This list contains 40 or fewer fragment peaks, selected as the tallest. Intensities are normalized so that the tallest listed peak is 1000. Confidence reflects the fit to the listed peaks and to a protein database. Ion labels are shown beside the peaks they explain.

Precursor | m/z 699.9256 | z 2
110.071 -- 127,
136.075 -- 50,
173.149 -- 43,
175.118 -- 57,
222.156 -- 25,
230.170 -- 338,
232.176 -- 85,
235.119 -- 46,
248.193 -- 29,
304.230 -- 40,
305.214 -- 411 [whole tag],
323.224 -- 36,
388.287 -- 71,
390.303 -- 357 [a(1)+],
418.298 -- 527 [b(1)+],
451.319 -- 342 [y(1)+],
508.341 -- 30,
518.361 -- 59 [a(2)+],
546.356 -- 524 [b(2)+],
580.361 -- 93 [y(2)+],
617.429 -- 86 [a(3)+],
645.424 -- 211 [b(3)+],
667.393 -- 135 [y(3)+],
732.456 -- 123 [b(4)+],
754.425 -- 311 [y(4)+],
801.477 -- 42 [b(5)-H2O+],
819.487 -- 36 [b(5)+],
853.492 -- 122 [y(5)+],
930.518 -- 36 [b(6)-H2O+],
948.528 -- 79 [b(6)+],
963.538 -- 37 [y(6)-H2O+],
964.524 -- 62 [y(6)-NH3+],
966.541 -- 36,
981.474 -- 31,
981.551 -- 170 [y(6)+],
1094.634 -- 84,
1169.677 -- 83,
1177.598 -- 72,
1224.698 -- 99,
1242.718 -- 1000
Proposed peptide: [TMTpro]-IQVSSEK[TMTpro] (near certain, 99%)
Modifications: a TMTpro tag on the N-terminus and a TMTpro tag on K7
Intensity explained: 61%
Source protein: Cell cycle and apoptosis regulator protein 2 (Ccar2, Q8VDP4)
Location: 281-287
Observed mass: 1397.837 Da
Order taken from the database: none

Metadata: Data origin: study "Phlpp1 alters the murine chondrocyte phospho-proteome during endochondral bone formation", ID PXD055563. Organism(s): Mus musculus. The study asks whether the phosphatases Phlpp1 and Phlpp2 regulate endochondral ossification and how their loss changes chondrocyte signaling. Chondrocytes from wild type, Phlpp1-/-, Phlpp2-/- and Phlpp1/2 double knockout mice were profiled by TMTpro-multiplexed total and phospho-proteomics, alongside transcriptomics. The sample: material: chondrocytes; extract: total protein (unenriched); fraction: 09. Enzymatic digestion was performed using trypsin. Spectra from Orbitrap Fusion Lumos.